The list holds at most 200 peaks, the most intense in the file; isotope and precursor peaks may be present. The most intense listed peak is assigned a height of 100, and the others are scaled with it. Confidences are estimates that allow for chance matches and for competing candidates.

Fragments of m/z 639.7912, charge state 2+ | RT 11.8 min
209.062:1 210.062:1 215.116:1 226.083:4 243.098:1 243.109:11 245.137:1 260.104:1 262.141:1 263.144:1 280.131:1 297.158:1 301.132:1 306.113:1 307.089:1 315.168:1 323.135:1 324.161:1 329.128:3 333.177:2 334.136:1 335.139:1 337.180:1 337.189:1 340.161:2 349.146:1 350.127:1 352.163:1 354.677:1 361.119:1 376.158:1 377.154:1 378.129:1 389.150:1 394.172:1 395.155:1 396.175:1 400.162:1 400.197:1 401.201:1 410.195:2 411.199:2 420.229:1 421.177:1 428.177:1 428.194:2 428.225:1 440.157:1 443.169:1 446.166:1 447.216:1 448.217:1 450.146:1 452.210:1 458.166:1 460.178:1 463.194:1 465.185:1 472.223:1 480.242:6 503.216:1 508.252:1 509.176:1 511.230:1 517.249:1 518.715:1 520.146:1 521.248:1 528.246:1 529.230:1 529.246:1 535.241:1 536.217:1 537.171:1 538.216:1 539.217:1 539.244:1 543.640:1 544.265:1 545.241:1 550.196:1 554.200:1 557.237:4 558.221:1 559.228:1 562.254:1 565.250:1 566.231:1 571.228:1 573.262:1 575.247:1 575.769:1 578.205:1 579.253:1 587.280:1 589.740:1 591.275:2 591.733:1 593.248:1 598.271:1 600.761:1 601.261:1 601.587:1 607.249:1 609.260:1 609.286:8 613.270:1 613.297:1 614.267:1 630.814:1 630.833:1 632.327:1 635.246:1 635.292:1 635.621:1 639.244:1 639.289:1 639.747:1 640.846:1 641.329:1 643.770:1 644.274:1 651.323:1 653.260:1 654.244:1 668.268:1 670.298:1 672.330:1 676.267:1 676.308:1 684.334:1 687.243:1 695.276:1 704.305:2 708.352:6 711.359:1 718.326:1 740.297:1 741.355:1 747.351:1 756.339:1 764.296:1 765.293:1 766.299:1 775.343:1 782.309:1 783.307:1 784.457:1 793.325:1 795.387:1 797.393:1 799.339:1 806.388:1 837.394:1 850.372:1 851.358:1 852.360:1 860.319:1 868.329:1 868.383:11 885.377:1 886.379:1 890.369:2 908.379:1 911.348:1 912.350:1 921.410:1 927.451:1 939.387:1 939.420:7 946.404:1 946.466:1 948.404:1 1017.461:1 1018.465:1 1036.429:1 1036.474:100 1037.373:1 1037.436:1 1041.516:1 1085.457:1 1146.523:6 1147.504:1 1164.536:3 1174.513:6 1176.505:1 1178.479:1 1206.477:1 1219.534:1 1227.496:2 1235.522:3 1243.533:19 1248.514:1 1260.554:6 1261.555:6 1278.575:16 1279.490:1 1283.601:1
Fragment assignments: y2 = 262.141; y3 = 333.177; y4 = 480.242; y5 = 609.286; y6 = 708.352; y6 2+ = 354.677; y7 = 868.383; y8 = 939.420; y9 = 1036.474; y10 = 1164.536; b2 = 243.109; b3 = 340.161; b5 = 571.228; b6 = 670.298; b7 = 799.339; b8 = 946.404; y3-H2O = 315.168; y5-H2O = 591.275; y7-H2O = 850.372; y7-NH3 = 851.358; y8-H2O = 921.410; y10-H2O = 1146.523; y10-NH3 = 1147.504; b2-NH3 = 226.083; b3-NH3 = 323.135; b4-NH3 = 394.172; b5-NH3 = 554.200; b6-NH3 = 653.260; b7-NH3 = 782.309; a2 = 215.116; precursor = 1278.575; int C[+57.0215]V = 260.104; int QPA = 297.158; int PAC[+57.0215] = 329.128; int C[+57.0215]VE = 389.150; int PAC[+57.0215]V = 428.194; int C[+57.0215]VEF = 536.217; int PAC[+57.0215]VE = 557.237; int PAC[+57.0215]VEF = 704.305; y7-NH3 isotope = 852.360
Assignment: NQPAC[+57.0215]VEFADK (prob. 99%)
PTMs: carbamidomethylation on C5 | Chemical formula: C54H83N15O19S | Monoisotopic mass: 1277.5710 Da | Precursor error: -2.5 ppm | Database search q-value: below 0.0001 | Organism: Akkermansia muciniphila | Measured neutral mass: 1277.568 Da | Residues the ladder does not order: D10-K11

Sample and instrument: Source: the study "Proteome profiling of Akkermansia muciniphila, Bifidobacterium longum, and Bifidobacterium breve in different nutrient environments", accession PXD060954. The specimen is from Akkermansia muciniphila ATCC BAA-835. The peptides come from proteins digested with trypsin. Mass spectrometer used: timsTOF Pro.